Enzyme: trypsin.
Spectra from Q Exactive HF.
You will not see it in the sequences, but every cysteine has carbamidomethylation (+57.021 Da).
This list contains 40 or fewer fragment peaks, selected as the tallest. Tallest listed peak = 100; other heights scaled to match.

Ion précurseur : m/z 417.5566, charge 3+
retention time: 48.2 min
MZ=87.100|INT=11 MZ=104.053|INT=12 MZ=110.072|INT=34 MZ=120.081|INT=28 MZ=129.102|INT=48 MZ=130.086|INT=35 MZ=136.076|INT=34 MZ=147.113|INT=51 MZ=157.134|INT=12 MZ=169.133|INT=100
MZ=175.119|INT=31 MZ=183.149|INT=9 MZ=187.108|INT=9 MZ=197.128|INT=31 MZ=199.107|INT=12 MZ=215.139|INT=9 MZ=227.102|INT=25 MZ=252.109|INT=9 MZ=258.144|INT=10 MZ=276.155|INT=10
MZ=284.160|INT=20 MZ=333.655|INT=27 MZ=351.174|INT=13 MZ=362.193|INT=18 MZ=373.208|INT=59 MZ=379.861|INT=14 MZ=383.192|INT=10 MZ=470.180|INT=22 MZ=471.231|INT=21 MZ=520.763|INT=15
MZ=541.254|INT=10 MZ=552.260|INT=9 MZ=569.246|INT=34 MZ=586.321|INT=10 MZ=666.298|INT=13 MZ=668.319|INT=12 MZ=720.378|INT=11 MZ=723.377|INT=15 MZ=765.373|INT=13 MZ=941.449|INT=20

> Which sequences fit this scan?
  IPVSMHNVPEK 0.99

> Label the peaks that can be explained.
373.208 (y3); 147.113 (y1); 129.102 (y1-H2O); 130.086 (y1-NH3); 110.072 (immonium H); 470.180 (internal-SMHN); 471.231 (y8^2); 941.449 (y8); 284.160 (internal-PVS); 362.193 (y6^2); 723.377 (y6); 520.763 (y9^2); 379.861 (y10^3); 666.298 (internal-PVSMHN); 351.174 (internal-HNV); 104.053 (immonium M); 258.144 (y2-H2O); 276.155 (y2); 586.321 (y5); 187.108 (y3^2); 552.260 (internal-PVSMH); 183.149 (a2)